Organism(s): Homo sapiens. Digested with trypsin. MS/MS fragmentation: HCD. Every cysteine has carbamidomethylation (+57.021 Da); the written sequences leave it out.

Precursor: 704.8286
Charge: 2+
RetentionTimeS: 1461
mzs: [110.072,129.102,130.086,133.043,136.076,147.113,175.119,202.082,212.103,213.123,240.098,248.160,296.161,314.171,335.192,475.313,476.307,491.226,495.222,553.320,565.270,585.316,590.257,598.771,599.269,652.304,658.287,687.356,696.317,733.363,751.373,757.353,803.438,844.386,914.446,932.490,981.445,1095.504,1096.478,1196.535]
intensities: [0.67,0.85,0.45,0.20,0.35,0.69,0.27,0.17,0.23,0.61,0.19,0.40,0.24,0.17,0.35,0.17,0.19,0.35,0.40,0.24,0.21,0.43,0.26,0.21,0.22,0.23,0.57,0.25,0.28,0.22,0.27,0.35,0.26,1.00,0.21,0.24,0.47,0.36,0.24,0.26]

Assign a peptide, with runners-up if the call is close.
1. [Acetyl]-AVTNHSVYCSTK (prob. 99%)

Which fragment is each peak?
{"Imm-H": 110.072, "y1-H2O": 129.102, "y1-NH3": 130.086, "Imm-C(cam)": 133.043, "Imm-Y": 136.076, "y1": 147.113, "b2": 213.123, "y2": 248.160, "b3-H2O": 296.161, "b3": 314.171, "y3": 335.192, "y8++": 491.226, "y4": 495.222, "b5": 565.270, "y10-NH3++": 590.257, "y10++": 598.771, "y10++ isotope": 599.269, "b6": 652.304, "y5": 658.287, "precursor-NH3++": 696.317, "b7-H2O": 733.363, "b7": 751.373, "y6": 757.353, "y7": 844.386, "y8": 981.445, "y10": 1196.535}

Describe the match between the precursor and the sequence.
Compared with the calculated m/z (704.8299), the error amounts to -1.9 ppm.

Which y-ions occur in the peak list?
y1, y2, y3, y4, y5, y6, y7, y8 and y10.